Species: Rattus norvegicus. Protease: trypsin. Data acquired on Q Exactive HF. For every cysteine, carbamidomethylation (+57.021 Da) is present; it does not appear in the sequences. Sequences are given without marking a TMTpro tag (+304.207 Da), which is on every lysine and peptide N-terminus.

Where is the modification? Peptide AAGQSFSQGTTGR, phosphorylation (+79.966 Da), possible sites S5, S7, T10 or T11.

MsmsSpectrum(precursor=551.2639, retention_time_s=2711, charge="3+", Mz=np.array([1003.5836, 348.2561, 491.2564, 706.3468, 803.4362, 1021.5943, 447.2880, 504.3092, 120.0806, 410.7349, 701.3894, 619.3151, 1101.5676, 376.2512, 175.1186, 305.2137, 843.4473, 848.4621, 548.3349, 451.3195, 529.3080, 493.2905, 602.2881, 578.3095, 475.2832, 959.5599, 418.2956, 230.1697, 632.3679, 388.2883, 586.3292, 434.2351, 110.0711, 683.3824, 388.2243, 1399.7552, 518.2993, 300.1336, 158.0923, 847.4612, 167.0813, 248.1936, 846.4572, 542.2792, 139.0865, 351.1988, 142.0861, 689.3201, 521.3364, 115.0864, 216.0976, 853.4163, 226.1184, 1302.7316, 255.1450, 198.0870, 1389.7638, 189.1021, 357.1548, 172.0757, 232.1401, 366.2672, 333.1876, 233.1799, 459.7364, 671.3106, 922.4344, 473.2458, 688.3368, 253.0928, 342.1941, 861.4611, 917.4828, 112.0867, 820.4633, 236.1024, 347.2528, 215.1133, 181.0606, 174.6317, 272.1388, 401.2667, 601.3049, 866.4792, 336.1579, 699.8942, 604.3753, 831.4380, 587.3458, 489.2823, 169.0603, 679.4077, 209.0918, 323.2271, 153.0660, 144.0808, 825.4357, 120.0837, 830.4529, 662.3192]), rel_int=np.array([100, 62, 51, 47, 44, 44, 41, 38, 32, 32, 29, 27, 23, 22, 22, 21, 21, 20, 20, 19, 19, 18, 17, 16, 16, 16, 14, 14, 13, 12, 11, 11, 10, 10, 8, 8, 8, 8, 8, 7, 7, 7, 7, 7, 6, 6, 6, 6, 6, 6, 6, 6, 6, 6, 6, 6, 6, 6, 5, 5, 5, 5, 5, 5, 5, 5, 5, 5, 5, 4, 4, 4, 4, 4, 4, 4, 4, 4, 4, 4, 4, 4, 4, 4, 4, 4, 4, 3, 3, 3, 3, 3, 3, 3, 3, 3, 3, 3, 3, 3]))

The fragment evidence, y7 at 706.3468 and y8 at 853.4163, agrees with S5 but not with S7. Fits S5, not T10: y5 at 491.2564, y6 at 619.3151 and y7 at 706.3468. Modification at S5 explains y5 at 491.2564, y6 at 619.3151 and y7 at 706.3468; modification at T11 does not. Assigned site S5: AAGQS(ph)FSQGTTGR.

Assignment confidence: very strong
Peak labels: 175.1186: y1, 232.1401: y2, 333.1876: y3, 434.2351: y4, 491.2564: y5, 619.3151: y6, 706.3468: y7, 853.4163: y8, 376.2512: b1, 447.2880: b2, 504.3092: b3, 632.3679: b4, 158.0923: y1-NH3, 215.1133: y2-NH3, 473.2458: y5-H2O, 601.3049: y6-H2O, 602.2881: y6-NH3, 688.3368: y7-H2O, 689.3201: y7-NH3, 922.4344: y9-H3PO4, 701.3894: b5-H3PO4, 848.4621: b6-H3PO4, 348.2561: a1, 604.3753: a4, 112.0867: imm. R-NH3, 120.0806: imm. F, 305.2137: whole tag